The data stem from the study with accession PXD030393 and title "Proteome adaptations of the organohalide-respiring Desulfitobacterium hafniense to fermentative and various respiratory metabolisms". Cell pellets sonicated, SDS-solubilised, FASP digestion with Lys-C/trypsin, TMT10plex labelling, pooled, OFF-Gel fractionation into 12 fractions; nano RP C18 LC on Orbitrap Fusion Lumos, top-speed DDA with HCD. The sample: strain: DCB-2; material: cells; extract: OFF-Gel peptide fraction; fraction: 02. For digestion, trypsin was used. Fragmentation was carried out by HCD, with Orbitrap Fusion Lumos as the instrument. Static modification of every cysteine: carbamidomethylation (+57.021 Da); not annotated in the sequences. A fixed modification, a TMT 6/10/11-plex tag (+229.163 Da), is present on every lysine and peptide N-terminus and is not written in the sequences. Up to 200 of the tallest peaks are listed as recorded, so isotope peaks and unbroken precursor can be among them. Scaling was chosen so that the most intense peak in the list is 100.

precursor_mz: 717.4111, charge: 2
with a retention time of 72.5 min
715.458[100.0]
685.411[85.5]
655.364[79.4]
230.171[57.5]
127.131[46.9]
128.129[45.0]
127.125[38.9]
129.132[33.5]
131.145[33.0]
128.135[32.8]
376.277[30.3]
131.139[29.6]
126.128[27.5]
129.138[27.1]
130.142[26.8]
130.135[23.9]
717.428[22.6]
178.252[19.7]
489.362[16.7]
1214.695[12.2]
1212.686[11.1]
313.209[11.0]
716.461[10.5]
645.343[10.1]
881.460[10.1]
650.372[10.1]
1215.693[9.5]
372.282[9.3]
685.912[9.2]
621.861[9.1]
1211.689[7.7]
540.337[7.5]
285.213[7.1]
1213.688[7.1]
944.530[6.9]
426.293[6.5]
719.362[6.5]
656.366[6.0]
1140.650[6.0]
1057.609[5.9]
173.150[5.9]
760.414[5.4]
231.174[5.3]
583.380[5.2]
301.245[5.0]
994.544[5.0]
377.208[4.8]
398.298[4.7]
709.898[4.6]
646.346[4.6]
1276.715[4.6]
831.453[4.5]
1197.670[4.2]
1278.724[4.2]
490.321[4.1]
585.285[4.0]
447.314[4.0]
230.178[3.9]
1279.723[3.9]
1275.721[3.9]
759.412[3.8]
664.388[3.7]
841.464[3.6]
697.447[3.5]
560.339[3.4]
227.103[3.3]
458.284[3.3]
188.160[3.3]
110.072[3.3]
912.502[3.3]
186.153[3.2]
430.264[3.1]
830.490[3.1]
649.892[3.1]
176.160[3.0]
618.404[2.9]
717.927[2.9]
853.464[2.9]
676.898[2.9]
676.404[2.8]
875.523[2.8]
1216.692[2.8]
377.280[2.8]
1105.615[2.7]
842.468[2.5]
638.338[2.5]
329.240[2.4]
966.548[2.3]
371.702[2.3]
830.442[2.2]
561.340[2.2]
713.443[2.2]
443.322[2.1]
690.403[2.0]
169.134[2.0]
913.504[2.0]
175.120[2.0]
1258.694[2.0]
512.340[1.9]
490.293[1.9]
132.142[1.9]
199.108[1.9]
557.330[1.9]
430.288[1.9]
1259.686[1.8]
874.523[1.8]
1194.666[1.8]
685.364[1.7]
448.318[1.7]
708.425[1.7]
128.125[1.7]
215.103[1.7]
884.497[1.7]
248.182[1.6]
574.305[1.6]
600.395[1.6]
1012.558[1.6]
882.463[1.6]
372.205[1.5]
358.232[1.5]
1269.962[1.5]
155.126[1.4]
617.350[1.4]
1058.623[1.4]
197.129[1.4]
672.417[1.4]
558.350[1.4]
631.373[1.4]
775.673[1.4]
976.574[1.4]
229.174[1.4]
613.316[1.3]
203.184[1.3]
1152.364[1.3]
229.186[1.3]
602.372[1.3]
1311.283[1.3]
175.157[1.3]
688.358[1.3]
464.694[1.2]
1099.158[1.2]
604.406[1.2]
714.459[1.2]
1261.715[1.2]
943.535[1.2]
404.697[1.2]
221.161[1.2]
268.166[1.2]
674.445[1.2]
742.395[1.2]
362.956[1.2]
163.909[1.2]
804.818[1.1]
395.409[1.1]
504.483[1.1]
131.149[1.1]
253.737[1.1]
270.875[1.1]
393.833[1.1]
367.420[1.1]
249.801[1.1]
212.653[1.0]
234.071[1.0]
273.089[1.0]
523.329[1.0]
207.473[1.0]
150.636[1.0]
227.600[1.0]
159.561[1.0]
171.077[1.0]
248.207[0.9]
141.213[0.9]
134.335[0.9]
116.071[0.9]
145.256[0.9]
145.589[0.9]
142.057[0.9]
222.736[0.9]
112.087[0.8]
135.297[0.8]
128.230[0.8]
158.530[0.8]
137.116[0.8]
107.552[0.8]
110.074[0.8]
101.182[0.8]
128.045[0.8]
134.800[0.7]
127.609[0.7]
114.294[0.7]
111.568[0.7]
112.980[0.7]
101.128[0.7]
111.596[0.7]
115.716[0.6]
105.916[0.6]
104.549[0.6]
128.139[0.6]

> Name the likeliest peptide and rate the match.
- M(+15.99)LNDPEIK [99%]

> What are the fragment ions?
126.128  tag reporter
127.125  tag reporter
127.131  tag reporter
128.125  tag reporter
128.129  tag reporter
128.135  tag reporter
128.139  tag reporter
129.132  tag reporter
129.138  tag reporter
130.135  tag reporter
130.142  tag reporter
131.139  tag reporter
131.145  tag reporter
131.149  tag reporter
132.142  tag reporter+i
230.171  tag ion
231.174  tag ion+i
358.232  y4²⁺
376.277  y1
377.208  b1
377.280  y1+i
426.293  b2-CH4SO
489.362  y2
490.293  b2
540.337  b3-CH4SO
600.395  y3-H2O
618.404  y3
655.364  b4-CH4SO
656.366  b4-CH4SO+i
685.411  precursor-CH4SO²⁺
685.912  precursor-CH4SO²⁺+i
697.447  y4-H2O
715.458  y4
716.461  y4+i
719.362  b4
830.490  y5
881.460  b6-CH4SO
882.463  b6-CH4SO+i
944.530  y6
994.544  b7-CH4SO
1057.609  y7

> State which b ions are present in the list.
b1, b2 and b4.

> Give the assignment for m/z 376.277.
That peak, m/z 376.277, is y1: the last residue (K), charge 1+.

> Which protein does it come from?
PhoH family protein (Dhaf_3602, B8FQT2), residues 234 to 241.

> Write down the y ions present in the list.
y1, y2, y3, y4, y5, y6 and y7.